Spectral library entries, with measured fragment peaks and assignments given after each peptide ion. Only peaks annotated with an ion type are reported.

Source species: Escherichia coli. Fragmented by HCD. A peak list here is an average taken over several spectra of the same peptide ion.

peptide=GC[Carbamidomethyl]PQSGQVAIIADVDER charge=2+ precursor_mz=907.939
175.119 32 y1
190.064 6 a2
198.124 17 int(PQ-CO)
218.059 26 b2
226.118 100 int(PQ)
295.140 7 int(PQS-H2O)
304.161 89 y2
313.151 34 int(PQS)
370.172 7 int(PQSG)
419.188 11 y3
443.170 7 b4
498.230 27 int(PQSGQ)
518.257 31 y4
597.298 21 int(PQSGQV)
633.284 18 y5
704.320 48 y6
790.902 8 y15-NH3++
799.412 29 y15++
814.351 6 b8
817.404 63 y7
930.489 41 y8
998.472 4 b10
1001.526 89 y9
1100.595 45 y10
1228.651 13 y11
1285.675 41 y12
1372.707 66 y13
1500.761 7 y14
1597.813 19 y15
Conf.: confident

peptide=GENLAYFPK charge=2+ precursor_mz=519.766
84.045 13 Imm-E-H2O
84.081 11 Imm-K-NH3
86.097 75 Imm-L/I
87.056 31 Imm-N
102.055 18 Imm-E
120.081 15 Imm-F
129.102 14 y1-H2O
130.086 6 y1-NH3
136.076 30 Imm-Y
147.113 19 y1
159.076 56 a2
187.071 45 b2
200.139 20 int(NL-CO)
226.155 14 y2-H2O
227.139 9 y2-NH3
228.134 12 int(NL)
235.107 7 int(AY)
244.165 100 y2
299.171 11 int(NLA)
301.114 24 b3
391.233 26 y3
462.234 5 int(NLAY)
554.297 16 y4
625.334 31 y5
738.417 8 y6
852.461 8 y7
Conf.: confident

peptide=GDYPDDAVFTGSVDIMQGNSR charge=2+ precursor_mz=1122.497
175.119 12 y1
213.087 11 int(PD)
262.151 5 y2
328.114 49 int(PDD)
336.119 5 b3
399.151 38 int(PDDA)
433.216 18 y4
498.219 20 int(PDDAV)
561.274 14 y5
645.211 7 b6-H2O
692.314 26 y6
716.253 6 b7-H2O
734.262 9 b7
805.401 35 y7
833.331 12 b8
920.426 22 y8
1019.493 11 y9
1106.527 14 y10
1163.547 51 y11
1264.596 55 y12
1393.652 7 y13-H2O
1394.645 7 y13-NH3
1411.663 100 y13
1510.733 28 y14
1581.767 12 y15
Conf.: confident